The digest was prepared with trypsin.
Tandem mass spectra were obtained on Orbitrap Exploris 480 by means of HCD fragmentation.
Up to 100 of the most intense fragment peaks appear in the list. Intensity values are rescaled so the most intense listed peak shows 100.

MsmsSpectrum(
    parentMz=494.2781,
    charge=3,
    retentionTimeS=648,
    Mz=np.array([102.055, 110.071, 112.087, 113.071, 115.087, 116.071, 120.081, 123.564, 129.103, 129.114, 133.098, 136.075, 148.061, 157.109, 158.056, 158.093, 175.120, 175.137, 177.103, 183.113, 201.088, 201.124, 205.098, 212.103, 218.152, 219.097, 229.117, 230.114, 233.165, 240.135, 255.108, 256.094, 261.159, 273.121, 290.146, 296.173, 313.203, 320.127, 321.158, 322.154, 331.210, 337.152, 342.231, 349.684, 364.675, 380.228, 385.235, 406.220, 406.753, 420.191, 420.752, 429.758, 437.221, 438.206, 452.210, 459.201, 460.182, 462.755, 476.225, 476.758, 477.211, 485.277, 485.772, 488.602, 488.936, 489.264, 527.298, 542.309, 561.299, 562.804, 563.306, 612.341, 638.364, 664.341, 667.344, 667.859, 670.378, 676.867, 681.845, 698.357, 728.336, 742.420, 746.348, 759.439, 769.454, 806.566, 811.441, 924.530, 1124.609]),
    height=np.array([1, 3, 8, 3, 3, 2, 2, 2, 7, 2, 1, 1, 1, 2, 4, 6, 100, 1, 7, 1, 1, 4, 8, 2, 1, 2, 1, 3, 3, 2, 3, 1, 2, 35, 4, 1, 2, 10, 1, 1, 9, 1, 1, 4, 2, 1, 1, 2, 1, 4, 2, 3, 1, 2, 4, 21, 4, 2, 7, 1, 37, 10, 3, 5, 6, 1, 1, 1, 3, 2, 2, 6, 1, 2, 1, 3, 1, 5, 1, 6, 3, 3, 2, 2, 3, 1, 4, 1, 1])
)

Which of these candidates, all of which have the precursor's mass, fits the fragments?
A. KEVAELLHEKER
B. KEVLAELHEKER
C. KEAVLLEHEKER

Choice A (KEVAELLHEKER). Number of matched b and y ions: 13 for A, 11 for B and 7 for C.

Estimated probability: 0.99
Fragment assignments:
y1+ 175.120
immonium R-NH3 112.087
y5+ 698.357
y10++ 612.341
parent-NH3+++ 13C 488.936
y1-NH3+ 158.093
parent-NH3+++ 488.602
y11++ 676.867
y5++ 349.684
y6+ 811.441
y4+ 561.299
immonium H 110.071
y11-H2O++ 667.859
y1-H2O+ 157.109
y6++ 406.220
y9++ 13C 563.306
b2-H2O+ 240.135
y9++ 562.804
immonium R 129.114
y8++ 527.298
y9+ 1124.609
y7+ 924.530
immonium E 102.055
b6+ 670.378